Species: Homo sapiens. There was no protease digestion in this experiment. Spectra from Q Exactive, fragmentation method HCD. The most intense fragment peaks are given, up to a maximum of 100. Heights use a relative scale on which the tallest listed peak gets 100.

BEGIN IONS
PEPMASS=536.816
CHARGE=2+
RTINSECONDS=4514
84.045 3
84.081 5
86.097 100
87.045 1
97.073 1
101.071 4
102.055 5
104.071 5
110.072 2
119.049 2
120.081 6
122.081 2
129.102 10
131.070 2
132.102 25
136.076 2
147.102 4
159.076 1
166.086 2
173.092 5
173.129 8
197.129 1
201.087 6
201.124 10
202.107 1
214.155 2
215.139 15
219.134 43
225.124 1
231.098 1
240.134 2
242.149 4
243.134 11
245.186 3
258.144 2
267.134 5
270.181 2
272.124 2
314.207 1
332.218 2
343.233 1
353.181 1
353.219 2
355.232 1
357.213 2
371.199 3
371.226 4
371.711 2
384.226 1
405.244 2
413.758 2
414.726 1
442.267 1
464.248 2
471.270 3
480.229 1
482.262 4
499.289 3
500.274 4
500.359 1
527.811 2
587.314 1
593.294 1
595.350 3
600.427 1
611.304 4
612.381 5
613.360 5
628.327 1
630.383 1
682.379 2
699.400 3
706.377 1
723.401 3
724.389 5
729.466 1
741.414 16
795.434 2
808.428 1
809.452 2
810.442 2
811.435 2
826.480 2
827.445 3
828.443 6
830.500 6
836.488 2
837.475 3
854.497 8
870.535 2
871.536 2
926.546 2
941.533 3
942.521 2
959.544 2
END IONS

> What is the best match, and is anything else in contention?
{"LEKELQISL": "confident, 99%"}

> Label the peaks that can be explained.
Imm-E-H2O	84.045
Imm-K-NH3	84.081
Imm-L/I	86.097
Imm-Q	101.071
Imm-E	102.055
y1	132.102
y2-H2O	201.124
LQ-CO internal	214.155
a2	215.139
y2	219.134
b2-H2O	225.124
EK-H2O internal	240.134
LQ internal	242.149
b2	243.134
EK internal	258.144
y3-H2O	314.207
y3	332.218
a3	343.233
b3-H2O	353.219
LQI internal	355.232
b3	371.226
y4-H2O	442.267
b8(2+)	471.270
b4-H2O	482.262
KELQ internal	499.289
b4	500.274
parent-H2O(2+)	527.811
b5-H2O	595.350
b5	613.360
b6-H2O	723.401
b6-NH3	724.389
b6	741.414
y7	830.500
b7-H2O	836.488
b7-NH3	837.475
b7	854.497
b8	941.533
y8-NH3	942.521
y8	959.544